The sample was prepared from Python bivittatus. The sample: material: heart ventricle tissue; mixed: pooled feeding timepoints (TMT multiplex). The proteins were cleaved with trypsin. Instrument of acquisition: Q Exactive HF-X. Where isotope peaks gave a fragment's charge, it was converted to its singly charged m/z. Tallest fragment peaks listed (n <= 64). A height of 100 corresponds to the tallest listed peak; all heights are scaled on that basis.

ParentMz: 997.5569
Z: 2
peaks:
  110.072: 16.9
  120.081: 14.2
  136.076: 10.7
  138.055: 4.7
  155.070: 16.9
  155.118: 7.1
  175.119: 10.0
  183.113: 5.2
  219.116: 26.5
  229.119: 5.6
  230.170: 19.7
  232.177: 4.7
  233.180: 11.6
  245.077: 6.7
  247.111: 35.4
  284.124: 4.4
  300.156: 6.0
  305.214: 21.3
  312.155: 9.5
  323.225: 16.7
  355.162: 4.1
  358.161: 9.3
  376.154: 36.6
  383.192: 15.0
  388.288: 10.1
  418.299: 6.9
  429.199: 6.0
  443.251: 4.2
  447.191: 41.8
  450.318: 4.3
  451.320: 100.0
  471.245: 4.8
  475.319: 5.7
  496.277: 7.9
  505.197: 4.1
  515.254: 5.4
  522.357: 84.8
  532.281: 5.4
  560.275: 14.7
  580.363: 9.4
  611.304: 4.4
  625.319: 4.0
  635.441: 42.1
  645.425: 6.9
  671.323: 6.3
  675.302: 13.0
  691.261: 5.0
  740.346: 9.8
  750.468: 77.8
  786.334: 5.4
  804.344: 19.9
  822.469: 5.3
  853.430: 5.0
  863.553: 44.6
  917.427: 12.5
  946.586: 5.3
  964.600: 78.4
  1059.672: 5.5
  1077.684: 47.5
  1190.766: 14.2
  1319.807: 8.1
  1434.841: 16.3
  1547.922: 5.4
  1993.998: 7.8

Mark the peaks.
183.11 -> b2-CH4SO+, 219.12 -> a2+, 229.12 -> internal-VE, 245.08 -> internal-DE, 247.11 -> b2+, 300.16 -> internal-VEA, 305.21 -> cleaved tag, 312.16 -> b3-CH4SO+, 358.16 -> internal-LDE, 376.15 -> b3+, 383.19 -> b4-CH4SO+, 429.20 -> internal-EALD, 443.25 -> internal-LTLD, 447.19 -> b4+, 451.32 -> y1+, 471.25 -> internal-LDEL, 496.28 -> b5-CH4SO+, 522.36 -> y2+, 532.28 -> a5+, 560.28 -> b5+, 611.30 -> b6-CH4SO+, 635.44 -> y3+, 675.30 -> b6+, 740.35 -> b7-CH4SO+, 750.47 -> y4+, 786.33 -> b7-H2O+, 804.34 -> b7+, 853.43 -> b8-CH4SO+, 863.55 -> y5+, 917.43 -> b8+, 946.59 -> y6-H2O+, 964.60 -> y6+, 1059.67 -> y7-H2O+, 1077.68 -> y7+, 1190.77 -> y8+, 1319.81 -> y9+, 1434.84 -> y10+, 1547.92 -> y11+

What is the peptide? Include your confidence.
* M[+15.9949]VEALDELLTLDIAK[+304.2071] (confidence 99%)

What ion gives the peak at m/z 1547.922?
The peak at m/z 1547.922 belongs to y11+, i.e. the last 11 residues (LDELLTLDIAK), charge 1+.

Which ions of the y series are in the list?
y1, y2, y3, y4, y5, y6, y7, y8, y9, y10 and y11.